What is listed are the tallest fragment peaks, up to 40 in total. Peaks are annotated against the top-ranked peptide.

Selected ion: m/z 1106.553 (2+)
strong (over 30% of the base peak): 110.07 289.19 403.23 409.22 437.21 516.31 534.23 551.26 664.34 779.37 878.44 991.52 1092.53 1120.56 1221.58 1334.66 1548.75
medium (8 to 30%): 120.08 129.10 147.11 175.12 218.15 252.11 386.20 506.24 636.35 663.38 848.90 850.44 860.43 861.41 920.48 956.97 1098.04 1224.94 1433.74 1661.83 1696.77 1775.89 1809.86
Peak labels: {"y4": 403.23, "b5": 551.26, "b8": 878.44, "b6": 664.34, "b7": 779.37, "y12": 1334.66, "Imm-H": 110.07, "y10": 1092.53, "y14": 1548.75, "b4": 437.21, "b10": 1120.56, "y11": 1221.58, "b9": 991.52, "a4": 409.22, "y5": 516.31, "y3": 289.19, "b5-NH3": 534.23, "y17++": 956.97, "y13": 1433.74, "y6": 663.38, "y1": 147.11, "a6": 636.35, "y2": 218.15, "y16": 1775.89, "y1-H2O": 129.10, "Imm-F": 120.08, "y15": 1661.83, "y8": 920.48, "precursor-NH3++": 1098.04, "int. HN": 252.11, "a8": 850.44, "b15": 1696.77, "b8-NH3": 861.41, "b8-H2O": 860.43, "b15++": 848.90, "b16": 1809.86, "y4-NH3": 386.20}
Match: LGEHNIDVLEGN(deam)EQFINAAK
Match confidence: 0.95
Elemental formula: C96H150N26O34; Theoretical neutral mass: 2211.0808 Da; Intensity explained: 96%; Backbone bonds with an ion: 15 of 19; Protein's organism: Sus scrofa; Order not fixed by the main ion series: L1-E3, G11-N12, E13-Q14

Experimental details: The biological source of the sample is Homo sapiens. The sample: material: lung tissue, laser capture microdissected; clinical group: non-fibrotic control. Digestion: trypsin. The spectra come from Q Exactive HF, and fragmentation was by HCD.